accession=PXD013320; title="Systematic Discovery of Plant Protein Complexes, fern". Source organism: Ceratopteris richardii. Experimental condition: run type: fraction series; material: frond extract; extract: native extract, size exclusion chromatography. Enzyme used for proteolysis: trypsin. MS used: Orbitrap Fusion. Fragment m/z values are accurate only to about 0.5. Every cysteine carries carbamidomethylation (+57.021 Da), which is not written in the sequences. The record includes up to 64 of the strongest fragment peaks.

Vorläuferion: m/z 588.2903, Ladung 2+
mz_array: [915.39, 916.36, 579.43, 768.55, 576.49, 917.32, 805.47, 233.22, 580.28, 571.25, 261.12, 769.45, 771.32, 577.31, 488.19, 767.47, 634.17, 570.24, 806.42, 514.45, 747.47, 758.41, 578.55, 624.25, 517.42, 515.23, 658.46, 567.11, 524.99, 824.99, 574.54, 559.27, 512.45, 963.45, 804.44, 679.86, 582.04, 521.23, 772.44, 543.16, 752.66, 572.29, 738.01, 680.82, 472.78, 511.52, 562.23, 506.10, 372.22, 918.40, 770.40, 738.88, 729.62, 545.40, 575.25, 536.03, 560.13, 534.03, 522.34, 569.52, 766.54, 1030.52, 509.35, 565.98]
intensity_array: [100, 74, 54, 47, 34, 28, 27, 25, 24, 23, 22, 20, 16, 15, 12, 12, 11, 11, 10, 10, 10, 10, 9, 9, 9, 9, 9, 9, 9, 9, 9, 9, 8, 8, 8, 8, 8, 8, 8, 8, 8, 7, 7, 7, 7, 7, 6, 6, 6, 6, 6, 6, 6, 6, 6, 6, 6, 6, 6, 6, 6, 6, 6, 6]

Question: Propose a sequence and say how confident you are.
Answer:
* FLGSFDFTNK, 0.99

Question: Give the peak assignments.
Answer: 233.22 is a2+, 261.12 is y2+ or b2+, 509.35 is y4+, 579.43 is p-H2O++, 624.25 is y5+, 771.32 is y6+, 772.44 is y6+ isotope, 915.39 is y8+, 916.36 is y8+ isotope

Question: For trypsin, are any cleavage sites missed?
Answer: None present.

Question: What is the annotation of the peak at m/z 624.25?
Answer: The peak at m/z 624.25 is y5+: the last 5 residues (DFTNK), charge 1+.